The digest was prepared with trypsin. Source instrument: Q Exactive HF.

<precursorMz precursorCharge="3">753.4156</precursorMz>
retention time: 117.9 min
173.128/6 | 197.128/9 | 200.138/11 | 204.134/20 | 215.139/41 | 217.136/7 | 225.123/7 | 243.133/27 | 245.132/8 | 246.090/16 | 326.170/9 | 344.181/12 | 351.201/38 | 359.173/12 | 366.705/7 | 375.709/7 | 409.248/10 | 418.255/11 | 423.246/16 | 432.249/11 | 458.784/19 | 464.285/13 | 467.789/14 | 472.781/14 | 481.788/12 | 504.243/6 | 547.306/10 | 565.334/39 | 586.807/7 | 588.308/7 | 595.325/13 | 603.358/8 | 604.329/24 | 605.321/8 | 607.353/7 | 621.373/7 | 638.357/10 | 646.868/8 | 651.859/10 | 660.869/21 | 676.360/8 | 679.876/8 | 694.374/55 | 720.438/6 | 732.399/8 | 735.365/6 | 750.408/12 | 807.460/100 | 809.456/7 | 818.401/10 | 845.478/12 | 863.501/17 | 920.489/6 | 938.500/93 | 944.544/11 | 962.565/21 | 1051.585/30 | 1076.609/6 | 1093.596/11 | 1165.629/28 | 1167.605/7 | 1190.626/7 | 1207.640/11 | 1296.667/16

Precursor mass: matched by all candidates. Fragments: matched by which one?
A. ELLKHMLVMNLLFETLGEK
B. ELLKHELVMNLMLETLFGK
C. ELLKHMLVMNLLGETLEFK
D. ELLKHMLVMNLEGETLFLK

B - ELLKHELVMNLMLETLFGK.

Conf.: 0.99
Assigned peaks:
* 204.134 = y2
* 215.139 = a2
* 217.136 = internal-LM-CO
* 225.123 = b2-H2O
* 243.133 = b2
* 245.132 = internal-LM
* 246.090 = internal-MN
* 326.170 = internal-LET-H2O
* 344.181 = internal-LET
* 351.201 = y3
* 359.173 = internal-MNL
* 366.705 = b6-H2O++
* 375.709 = b6++
* 423.246 = b7-H2O++
* 432.249 = b7++
* 464.285 = y4
* 472.781 = b8-H2O++
* 481.788 = b8++
* 547.306 = b9++
* 565.334 = y5
* 595.325 = b10-H2O++
* 603.358 = b5-H2O
* 604.329 = b10++
* 621.373 = b5
* 651.859 = b11-H2O++
* 660.869 = b11++
* 676.360 = y6-H2O
* 694.374 = y6
* 732.399 = b6-H2O
* 750.408 = b6
* 807.460 = y7
* 845.478 = b7-H2O
* 863.501 = b7
* 920.489 = y8-H2O
* 938.500 = y8
* 944.544 = b8-H2O
* 962.565 = b8
* 1051.585 = y9
* 1093.596 = b9
* 1165.629 = y10
* 1190.626 = b10-NH3
* 1207.640 = b10
* 1296.667 = y11